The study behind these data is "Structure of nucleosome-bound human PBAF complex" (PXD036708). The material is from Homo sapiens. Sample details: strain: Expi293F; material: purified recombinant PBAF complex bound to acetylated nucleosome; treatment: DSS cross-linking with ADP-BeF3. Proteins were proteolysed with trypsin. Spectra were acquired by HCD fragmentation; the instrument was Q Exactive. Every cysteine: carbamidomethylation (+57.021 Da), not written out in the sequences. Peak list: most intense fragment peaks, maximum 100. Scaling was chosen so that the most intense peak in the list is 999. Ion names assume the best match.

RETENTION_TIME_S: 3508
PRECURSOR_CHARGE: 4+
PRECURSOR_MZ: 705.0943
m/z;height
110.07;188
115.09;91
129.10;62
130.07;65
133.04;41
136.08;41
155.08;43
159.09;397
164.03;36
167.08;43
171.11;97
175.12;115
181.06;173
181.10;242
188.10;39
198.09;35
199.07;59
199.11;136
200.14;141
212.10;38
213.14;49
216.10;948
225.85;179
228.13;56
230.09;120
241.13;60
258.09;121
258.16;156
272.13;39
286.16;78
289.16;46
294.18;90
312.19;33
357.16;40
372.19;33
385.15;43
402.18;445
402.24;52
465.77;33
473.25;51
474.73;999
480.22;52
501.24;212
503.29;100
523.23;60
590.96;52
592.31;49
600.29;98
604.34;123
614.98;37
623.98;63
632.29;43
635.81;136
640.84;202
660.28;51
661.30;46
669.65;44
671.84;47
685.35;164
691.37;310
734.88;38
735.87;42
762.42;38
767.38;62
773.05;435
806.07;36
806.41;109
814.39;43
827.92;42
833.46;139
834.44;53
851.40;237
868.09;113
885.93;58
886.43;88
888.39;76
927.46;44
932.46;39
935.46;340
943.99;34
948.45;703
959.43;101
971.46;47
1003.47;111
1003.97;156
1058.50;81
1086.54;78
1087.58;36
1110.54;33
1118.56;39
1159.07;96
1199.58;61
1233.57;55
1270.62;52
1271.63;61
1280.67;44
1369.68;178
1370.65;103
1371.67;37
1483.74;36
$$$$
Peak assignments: 175.12 is y1, 289.16 is y2, 402.24 is y3, 503.29 is y4, 604.34 is y5, 691.37 is y6, 851.40 is y7, 948.45 is y8, 474.73 is y8²⁺, 1118.56 is y10, 1233.57 is y11, 1483.74 is y13, 1003.47 is y18²⁺, 1159.07 is y21²⁺, 773.05 is y21³⁺, 868.09 is y23³⁺, 216.10 is b2, 402.18 is b3, 501.24 is b4, 1110.54 is b10, 885.93 is b16²⁺, 590.96 is b16³⁺, 935.46 is b17²⁺, 623.98 is b17³⁺, 272.13 is y2-NH3, 198.09 is b2-H2O, 199.07 is b2-NH3, 385.15 is b3-NH3, 1199.58 is b22-H2O²⁺, 188.10 is a2, 473.25 is a4, 171.11 is internal-AV, 181.10 is internal-PT-H2O, 199.11 is internal-PT, 200.14 is internal-IN-CO, 212.10 is internal-PN, 228.13 is internal-IN, 230.09 is internal-PC-CO, 258.09 is internal-PC, 258.16 is internal-WV-CO, 286.16 is internal-WV, 294.18 is internal-PTL-H2O, 312.19 is internal-PTL, 357.16 is internal-VPC, 523.23 is internal-PNSSH, 660.28 is internal-PNSSHH, 110.07 is immonium H, 133.04 is immonium C(cam), 159.09 is immonium W, 886.43 is b16²⁺+i, 1003.97 is y18²⁺+i
Proposed peptides:
* SQWVPTLPNSSHHLDAVPCSTTINR (confident, 99%)
Modifications: only the fixed ones | Precursor mass error: -6.5 ppm | Matched intensity: 71% | Backbone bonds with an ion: 17 of 24 | Organism: Homo sapiens | Residues the ladder does not order: S1-Q2, P5-L7, P8-S10, S11-H12, H13-L14